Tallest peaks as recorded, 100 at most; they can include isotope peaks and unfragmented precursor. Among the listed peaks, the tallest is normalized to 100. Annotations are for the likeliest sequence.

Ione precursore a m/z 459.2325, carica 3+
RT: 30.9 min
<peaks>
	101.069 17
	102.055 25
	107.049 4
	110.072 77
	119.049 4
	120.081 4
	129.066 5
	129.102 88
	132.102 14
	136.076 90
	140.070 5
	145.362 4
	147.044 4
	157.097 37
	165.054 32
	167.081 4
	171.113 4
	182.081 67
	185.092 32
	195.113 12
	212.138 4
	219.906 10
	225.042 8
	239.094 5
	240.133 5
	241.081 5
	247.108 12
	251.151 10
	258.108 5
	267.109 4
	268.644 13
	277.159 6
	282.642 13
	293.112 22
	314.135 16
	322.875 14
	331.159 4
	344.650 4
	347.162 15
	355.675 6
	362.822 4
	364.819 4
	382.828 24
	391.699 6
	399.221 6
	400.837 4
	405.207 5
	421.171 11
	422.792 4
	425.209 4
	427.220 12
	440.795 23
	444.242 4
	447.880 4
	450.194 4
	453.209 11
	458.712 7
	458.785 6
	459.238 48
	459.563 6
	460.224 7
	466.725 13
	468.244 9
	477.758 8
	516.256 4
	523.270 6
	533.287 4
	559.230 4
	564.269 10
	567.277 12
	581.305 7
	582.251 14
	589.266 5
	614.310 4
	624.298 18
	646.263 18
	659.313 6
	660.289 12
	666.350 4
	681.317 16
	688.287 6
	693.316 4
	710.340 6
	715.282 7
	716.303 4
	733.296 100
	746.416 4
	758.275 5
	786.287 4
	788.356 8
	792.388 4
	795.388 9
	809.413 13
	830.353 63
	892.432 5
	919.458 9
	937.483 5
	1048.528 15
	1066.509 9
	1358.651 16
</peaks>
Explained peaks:
102.055 → imm E
110.072 → imm H
136.076 → imm Y
182.081 → y1
282.642 → b5-NH3 2+
293.112 → y2-H2O
314.135 → b3-NH3
331.159 → b3
347.162 → b6-NH3 2+
355.675 → b6 2+
405.207 → b7 2+
421.171 → y3-H2O
427.220 → b4-NH3
444.242 → b4
453.209 → internal SDLH
466.725 → y7 2+
523.270 → y8 2+
533.287 → b9 2+
564.269 → b5-NH3
567.277 → y4
581.305 → b5
624.298 → y10 2+
666.350 → y5
693.316 → b6-NH3
710.340 → b6
792.388 → b7-NH3
795.388 → y6
809.413 → b7
1048.528 → b9-NH3
Top candidate: KSDLHEVKQEY
Conf.: 99%
PTMs: none | Molecular formula: C60H94N16O21 | Calculated mass: 1374.6779 Da | Explained intensity: 36% | Backbone bonds with an ion: 8 of 10 | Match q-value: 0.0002 | Precursor neutral mass: 1374.676 Da | Order not shown by the fragments: S2-D3, K8-Q9

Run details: In terms of species, the sample is from Homo sapiens. The sample: extract: MHC class I immunoprecipitated peptides. Measurement was carried out with no protease digestion. The instrument in this experiment was orbitrap.